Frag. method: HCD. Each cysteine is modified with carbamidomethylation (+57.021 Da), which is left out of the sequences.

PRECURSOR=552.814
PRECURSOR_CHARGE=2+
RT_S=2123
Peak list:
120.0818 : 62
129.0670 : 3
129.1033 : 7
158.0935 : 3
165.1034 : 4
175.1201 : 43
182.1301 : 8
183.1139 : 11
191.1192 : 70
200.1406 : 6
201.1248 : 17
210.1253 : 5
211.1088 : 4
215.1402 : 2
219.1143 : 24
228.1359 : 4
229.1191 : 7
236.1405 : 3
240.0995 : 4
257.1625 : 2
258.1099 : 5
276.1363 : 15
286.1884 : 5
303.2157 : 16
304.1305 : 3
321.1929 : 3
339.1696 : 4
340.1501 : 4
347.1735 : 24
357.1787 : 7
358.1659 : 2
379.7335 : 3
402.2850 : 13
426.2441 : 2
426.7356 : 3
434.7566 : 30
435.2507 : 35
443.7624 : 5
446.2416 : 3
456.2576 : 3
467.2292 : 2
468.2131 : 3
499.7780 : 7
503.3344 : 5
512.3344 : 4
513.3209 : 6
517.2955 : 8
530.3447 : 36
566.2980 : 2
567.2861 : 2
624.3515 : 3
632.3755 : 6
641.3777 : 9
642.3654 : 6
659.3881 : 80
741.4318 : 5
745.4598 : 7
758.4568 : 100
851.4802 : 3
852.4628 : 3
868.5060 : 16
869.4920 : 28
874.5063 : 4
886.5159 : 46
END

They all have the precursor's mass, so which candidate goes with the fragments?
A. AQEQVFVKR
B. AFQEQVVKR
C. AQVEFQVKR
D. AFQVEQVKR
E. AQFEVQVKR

(D)
How many b and y ions match? 4 for A, 10 for B, 5 for C, 13 for D and 8 for E.

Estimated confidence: 99%
Peak annotations:
  175.1201 y1
  303.2157 y2
  402.2850 y3
  530.3447 y4
  659.3881 y5
  758.4568 y6
  379.7335 y6 2+
  886.5159 y7
  443.7624 y7 2+
  517.2955 y8 2+
  219.1143 b2
  347.1735 b3
  446.2416 b4
  158.0935 y1-NH3
  286.1884 y2-NH3
  512.3344 y4-H2O
  513.3209 y4-NH3
  257.1625 y4-NH3 2+
  641.3777 y5-H2O
  642.3654 y5-NH3
  321.1929 y5-H2O 2+
  741.4318 y6-NH3
  868.5060 y7-H2O
  869.4920 y7-NH3
  434.7566 y7-H2O 2+
  435.2507 y7-NH3 2+
  191.1192 a2
  200.1406 int(QV-CO)
  201.1248 int(VE-CO)
  211.1088 int(VE-H2O)
  228.1359 int(QV)
  229.1191 int(VE)
  240.0995 int(EQ-H2O)
  258.1099 int(EQ)
  276.1363 int(FQ)
  339.1696 int(QVE-H2O)
  357.1787 int(QVE)
  120.0818 F immonium